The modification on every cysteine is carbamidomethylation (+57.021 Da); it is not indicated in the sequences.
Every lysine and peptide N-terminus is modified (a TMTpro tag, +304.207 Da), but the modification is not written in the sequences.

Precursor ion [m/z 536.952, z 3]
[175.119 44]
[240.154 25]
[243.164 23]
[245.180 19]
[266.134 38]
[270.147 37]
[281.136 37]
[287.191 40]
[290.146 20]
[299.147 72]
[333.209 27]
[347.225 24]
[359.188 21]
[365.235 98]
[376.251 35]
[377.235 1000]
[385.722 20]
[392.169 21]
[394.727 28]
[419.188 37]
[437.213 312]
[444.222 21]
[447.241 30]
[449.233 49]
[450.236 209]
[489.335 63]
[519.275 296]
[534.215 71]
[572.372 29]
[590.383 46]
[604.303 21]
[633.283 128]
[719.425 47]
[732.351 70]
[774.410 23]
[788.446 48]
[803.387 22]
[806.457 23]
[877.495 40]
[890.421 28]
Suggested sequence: ALTESAVVDEDR
Match confidence: 99%
Modified residues: only the fixed ones
Bonds covered: 11 of 11
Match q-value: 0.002
Protein match: Protein SERAC1 (Serac1, Q3U213)
Position in protein: 418-429
Protein's organism: Mus musculus
Matched peaks:
[175.119 44] "y1"
[240.154 25] "?"
[243.164 23] "?"
[245.180 19] "?"
[266.134 38] "?"
[270.147 37] "?"
[281.136 37] "?"
[287.191 40] "?"
[290.146 20] "y2"
[299.147 72] "?"
[333.209 27] "?"
[347.225 24] "?"
[359.188 21] "?"
[365.235 98] "?"
[376.251 35] "b1"
[377.235 1000] "?"
[385.722 20] "?"
[392.169 21] "?"
[394.727 28] "?"
[419.188 37] "y3"
[437.213 312] "?"
[444.222 21] "?"
[447.241 30] "?"
[449.233 49] "?"
[450.236 209] "?"
[489.335 63] "b2"
[519.275 296] "?"
[534.215 71] "y4"
[572.372 29] "b3-H2O"
[590.383 46] "b3"
[604.303 21] "?"
[633.283 128] "y5"
[719.425 47] "b4"
[732.351 70] "y6"
[774.410 23] "?"
[788.446 48] "b5-H2O"
[803.387 22] "y7"
[806.457 23] "b5"
[877.495 40] "b6"
[890.421 28] "y8"

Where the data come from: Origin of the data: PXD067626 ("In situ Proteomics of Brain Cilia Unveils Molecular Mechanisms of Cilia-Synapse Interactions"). Species: Mus musculus. Conditions of this sample: extract: streptavidin-enriched biotinylated proteins; fraction: fraction 1. The protease here was trypsin. The fragments were produced by HCD.